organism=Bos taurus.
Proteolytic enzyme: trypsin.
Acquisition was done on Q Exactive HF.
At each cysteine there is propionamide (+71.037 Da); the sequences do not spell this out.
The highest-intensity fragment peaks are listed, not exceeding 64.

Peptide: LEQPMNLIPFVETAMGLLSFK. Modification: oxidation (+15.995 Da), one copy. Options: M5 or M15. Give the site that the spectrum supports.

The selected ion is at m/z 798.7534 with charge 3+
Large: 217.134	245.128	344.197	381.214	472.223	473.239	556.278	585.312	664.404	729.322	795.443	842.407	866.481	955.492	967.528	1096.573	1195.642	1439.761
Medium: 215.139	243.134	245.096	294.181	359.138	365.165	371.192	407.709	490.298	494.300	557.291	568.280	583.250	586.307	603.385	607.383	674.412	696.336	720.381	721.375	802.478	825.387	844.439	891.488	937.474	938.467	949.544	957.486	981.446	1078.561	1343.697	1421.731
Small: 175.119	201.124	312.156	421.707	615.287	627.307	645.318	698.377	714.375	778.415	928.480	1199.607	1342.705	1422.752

For y7 at 795.443, y10 at 1096.573 and y13 at 1439.761, M5 gives a match and placement on M15 gives none. Site assignment: M5 (LEQPM(ox)NLIPFVETAMGLLSFK).

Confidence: 0.99
Ion assignments: int(LS) at 201.124 | a2 at 215.139 | int(PF-CO) at 217.134 | b2 at 243.134 | int(PM(ox)) at 245.096 | int(PF) at 245.128 | y2 at 294.181 | int(PFV) at 344.197 | int(PM(ox)N) at 359.138 | b3 at 371.192 | y3 at 381.214 | int(PM(ox)NL) at 472.223 | int(PFVE) at 473.239 | y4 at 494.300 | y5 at 607.383 | b5 at 615.287 | y6 at 664.404 | y13 2+ at 720.381 | b6 at 729.322 | y7-NH3 at 778.415 | y7 at 795.443 | b7-NH3 at 825.387 | b7 at 842.407 | y8 at 866.481 | b8-CH4SO at 891.488 | b8-H2O at 937.474 | b8-NH3 at 938.467 | b8 at 955.492 | y9 at 967.528 | y10-H2O at 1078.561 | y10 at 1096.573 | y11 at 1195.642 | b10 at 1199.607 | y12 at 1342.705 | y12 M+1 at 1343.697 | y13 at 1439.761